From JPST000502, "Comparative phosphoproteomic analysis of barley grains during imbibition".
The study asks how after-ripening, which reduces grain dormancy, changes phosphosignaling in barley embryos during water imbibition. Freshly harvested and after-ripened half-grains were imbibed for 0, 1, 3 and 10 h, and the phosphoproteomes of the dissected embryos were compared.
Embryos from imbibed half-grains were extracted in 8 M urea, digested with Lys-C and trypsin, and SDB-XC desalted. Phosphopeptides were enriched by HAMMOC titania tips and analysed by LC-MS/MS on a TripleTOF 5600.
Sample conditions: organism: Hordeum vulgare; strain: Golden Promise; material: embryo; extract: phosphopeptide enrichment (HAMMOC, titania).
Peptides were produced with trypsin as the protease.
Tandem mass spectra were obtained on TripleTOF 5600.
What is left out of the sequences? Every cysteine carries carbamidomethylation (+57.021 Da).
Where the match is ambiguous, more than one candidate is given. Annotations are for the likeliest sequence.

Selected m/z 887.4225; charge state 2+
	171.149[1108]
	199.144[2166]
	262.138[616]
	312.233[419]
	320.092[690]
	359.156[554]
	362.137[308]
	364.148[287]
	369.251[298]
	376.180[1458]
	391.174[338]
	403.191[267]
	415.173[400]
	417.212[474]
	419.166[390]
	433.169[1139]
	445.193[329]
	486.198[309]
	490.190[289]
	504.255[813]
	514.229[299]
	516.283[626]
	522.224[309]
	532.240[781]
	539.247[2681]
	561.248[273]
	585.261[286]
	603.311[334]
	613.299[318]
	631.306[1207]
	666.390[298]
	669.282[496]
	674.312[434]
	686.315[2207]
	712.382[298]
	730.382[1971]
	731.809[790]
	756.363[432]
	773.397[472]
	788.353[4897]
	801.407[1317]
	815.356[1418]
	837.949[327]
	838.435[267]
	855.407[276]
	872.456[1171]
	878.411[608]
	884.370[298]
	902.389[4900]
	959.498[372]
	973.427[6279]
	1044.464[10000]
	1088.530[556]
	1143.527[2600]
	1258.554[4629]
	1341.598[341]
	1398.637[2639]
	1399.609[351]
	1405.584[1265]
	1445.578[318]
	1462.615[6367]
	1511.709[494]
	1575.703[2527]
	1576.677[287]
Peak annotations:
171.149 → a2
199.144 → b2
262.138 → y2
312.233 → b3
320.092 → int GM(ox)D
359.156 → y3-NH3
362.137 → int M(ox)DV
364.148 → int SEF
369.251 → b4
376.180 → y3
514.229 → y9-NH3²⁺
516.283 → b5
522.224 → y4-NH3
539.247 → y4
613.299 → b6-H2O
631.306 → b6
669.282 → y5-NH3
686.315 → y5
712.382 → b7-H2O
730.382 → b7
731.809 → y13²⁺
788.353 → y14²⁺
801.407 → b8
815.356 → y6
872.456 → b9
878.411 → p-H2O²⁺
884.370 → y7-H2O
902.389 → y7
959.498 → b10
973.427 → y8
1044.464 → y9
1088.530 → b11
1143.527 → y10
1258.554 → y11
1341.598 → y12-CH4SO
1398.637 → b13
1405.584 → y12
1445.578 → y13-NH3
1462.615 → y13
1511.709 → y14-CH4SO
1575.703 → y14
Ranking:
1. VVIGM(ox)DVAASEFYNDK [99%]
Monoisotopic mass: 1772.8291 Da; Error: +0.8 ppm; Share of listed intensity explained: 88%; Bonds covered: 13 of 15; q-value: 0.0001; Measured neutral mass: 1772.830 Da